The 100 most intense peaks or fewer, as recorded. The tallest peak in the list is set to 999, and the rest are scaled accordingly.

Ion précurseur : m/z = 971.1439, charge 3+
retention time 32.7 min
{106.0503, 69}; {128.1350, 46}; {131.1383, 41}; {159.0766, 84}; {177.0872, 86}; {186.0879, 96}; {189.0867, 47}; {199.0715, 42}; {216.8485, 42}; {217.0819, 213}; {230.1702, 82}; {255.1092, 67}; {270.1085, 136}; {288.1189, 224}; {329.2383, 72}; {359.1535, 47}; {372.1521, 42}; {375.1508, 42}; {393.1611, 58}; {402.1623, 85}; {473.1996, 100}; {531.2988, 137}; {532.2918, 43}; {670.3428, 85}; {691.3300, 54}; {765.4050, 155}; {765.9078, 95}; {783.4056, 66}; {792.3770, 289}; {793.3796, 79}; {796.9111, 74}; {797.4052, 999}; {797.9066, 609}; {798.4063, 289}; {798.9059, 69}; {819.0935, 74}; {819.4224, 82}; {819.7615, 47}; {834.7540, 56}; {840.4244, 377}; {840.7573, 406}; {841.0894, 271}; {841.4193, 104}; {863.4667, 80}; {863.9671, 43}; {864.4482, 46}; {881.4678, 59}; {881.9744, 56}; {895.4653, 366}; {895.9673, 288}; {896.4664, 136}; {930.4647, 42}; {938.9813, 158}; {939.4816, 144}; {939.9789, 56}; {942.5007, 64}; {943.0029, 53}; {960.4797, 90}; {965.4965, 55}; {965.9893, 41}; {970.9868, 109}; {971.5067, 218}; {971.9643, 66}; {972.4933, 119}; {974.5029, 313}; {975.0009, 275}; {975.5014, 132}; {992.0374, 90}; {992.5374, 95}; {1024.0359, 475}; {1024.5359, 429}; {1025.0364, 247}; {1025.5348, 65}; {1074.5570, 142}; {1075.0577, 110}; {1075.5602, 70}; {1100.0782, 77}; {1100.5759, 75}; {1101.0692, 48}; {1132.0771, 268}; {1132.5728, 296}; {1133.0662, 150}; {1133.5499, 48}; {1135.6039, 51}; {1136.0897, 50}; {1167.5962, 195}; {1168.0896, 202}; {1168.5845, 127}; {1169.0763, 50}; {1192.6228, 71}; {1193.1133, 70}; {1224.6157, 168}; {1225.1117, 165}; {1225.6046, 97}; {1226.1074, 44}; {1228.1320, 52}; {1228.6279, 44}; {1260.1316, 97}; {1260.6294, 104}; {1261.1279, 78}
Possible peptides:
1. [TMT6plex]-VSDC[Carbamidomethyl]TPAM[Oxidation]EK[TMT6plex]PVSAVTDANASEAS, probability 0.99
Modified residues: a TMT 6/10/11-plex tag on the N-terminus, carbamidomethylation on C4, oxidation on M8 and a TMT 6/10/11-plex tag on K10
Monoisotopic mass: 2910.3992 Da
Precursor error: +3.6 ppm
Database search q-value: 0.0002
Measured neutral mass: 2910.410 Da
Order taken from the database: S2-D3, P6-K10, P11-V12, S21-E22
Annotated peaks:
y1 106.0503
y2 177.0872
y4 393.1611
b1 329.2383
b3 531.2988
b4 691.3300
b5 792.3770
b10++ 797.4052
b12++ 895.4653
b13++ 938.9813
b14++ 974.5029
b15++ 1024.0359
b16++ 1074.5570
b17++ 1132.0771
b18++ 1167.5962
b19++ 1224.6157
b20++ 1260.1316
y2-H2O 159.0766
y3-H2O 288.1189
y4-H2O 375.1508
b13-NH3++ 930.4647
b14-H2O++ 965.4965
AN internal 186.0879
TD-CO internal 189.0867
TD-H2O internal 199.0715
TD internal 217.0819
DANA internal 372.1521
TDAN internal 402.1623
intact tag 230.1702
reporter 128.1350
reporter 131.1383
b5 isotope 793.3796
b10++ isotope 797.9066
b10++ 2nd isotope 798.4063
b10++ 3rd isotope 798.9059
b12++ isotope 895.9673
b12++ 2nd isotope 896.4664
b13++ isotope 939.4816
b13++ 2nd isotope 939.9789
b14++ isotope 975.0009
b14++ 2nd isotope 975.5014
b15++ isotope 1024.5359
b15++ 2nd isotope 1025.0364
b15++ 3rd isotope 1025.5348
b16++ isotope 1075.0577
b16++ 2nd isotope 1075.5602
b17++ isotope 1132.5728
b17++ 2nd isotope 1133.0662
b18++ isotope 1168.0896
b18++ 2nd isotope 1168.5845
b18++ 3rd isotope 1169.0763
b19++ isotope 1225.1117
b19++ 2nd isotope 1225.6046
b19++ 3rd isotope 1226.1074
b20++ isotope 1260.6294
b20++ 2nd isotope 1261.1279

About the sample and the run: Species: Rattus norvegicus. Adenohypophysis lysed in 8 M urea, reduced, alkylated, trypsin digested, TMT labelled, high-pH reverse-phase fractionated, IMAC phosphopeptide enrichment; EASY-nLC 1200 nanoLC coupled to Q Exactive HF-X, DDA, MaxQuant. Sample details: material: adenohypophysis; multiplexed conditions: negative control and GnRH (gonadorelin) treated. Protein cleavage by trypsin. Fragmentation was carried out by HCD.